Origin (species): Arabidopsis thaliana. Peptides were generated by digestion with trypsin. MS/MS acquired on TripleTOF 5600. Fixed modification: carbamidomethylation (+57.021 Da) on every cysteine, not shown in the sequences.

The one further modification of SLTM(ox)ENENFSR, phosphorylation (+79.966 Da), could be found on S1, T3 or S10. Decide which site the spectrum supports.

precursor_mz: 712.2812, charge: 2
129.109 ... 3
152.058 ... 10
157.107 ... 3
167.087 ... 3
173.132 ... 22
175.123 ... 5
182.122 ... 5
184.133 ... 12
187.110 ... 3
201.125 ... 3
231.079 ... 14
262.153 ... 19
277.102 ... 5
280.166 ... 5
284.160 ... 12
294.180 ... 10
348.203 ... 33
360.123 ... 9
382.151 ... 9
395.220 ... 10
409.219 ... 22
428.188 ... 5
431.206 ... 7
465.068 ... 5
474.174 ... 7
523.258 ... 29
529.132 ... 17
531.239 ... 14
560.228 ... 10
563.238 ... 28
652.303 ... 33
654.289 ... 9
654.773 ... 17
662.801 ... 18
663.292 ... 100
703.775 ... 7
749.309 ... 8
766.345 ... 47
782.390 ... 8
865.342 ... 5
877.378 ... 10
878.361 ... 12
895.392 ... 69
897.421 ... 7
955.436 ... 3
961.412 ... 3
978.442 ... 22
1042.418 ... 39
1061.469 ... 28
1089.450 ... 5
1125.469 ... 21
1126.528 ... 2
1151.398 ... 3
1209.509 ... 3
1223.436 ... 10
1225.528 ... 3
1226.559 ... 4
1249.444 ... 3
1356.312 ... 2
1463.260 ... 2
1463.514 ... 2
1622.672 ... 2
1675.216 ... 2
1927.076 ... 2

Localized to T3: SLT(ph)M(ox)ENENFSR. Judged by b2 at 201.125 and y9 at 1223.436, the fit is to T3 and not to S1. When tested against y6 at 766.345, y7 at 895.392 and y8 at 1042.418, the placement at T3 holds and the placement at S10 does not.

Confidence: 0.99
Annotated peaks: 663.292 (precursor-H3PO4++) | 895.392 (y7) | 766.345 (y6) | 1042.418 (y8) | 652.303 (y5) | 523.258 (y4) | 563.238 (y9-H3PO4++) | 173.132 (a2) | 409.219 (y3) | 1125.469 (y9-H3PO4) | 262.153 (y2) | 284.160 (b3-H3PO4) | 878.361 (y7-NH3) | 560.228 (b5-H3PO4) | 877.378 (y7-H2O) | 1223.436 (y9) | 749.309 (y6-NH3) | 703.775 (precursor-NH3++) | 157.107 (y1-H2O) | 201.125 (b2) | 1249.444 (b10)